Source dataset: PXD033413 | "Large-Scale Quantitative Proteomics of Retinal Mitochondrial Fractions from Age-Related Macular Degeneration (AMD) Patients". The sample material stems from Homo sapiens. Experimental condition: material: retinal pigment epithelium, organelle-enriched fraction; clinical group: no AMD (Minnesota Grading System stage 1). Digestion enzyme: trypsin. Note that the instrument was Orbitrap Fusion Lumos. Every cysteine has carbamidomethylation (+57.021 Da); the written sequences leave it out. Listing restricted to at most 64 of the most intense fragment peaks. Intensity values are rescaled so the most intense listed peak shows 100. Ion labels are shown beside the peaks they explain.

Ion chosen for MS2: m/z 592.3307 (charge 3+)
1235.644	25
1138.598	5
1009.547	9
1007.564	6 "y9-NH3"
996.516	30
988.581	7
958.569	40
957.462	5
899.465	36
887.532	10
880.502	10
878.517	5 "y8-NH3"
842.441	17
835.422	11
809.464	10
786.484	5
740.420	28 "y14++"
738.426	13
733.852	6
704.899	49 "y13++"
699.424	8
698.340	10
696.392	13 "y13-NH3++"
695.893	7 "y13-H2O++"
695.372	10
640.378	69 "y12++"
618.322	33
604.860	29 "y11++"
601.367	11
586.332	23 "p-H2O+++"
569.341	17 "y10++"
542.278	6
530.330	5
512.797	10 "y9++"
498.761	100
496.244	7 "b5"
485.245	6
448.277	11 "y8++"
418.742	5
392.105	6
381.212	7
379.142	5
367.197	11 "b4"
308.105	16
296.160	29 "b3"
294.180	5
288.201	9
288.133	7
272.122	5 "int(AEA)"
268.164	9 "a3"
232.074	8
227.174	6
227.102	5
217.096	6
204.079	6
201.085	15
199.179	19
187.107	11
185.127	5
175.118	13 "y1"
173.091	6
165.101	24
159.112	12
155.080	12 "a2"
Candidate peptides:
#1 [Glu->pyro-Glu]-EALAEAALESPRPALVR 55%
#2 something unlisted 45%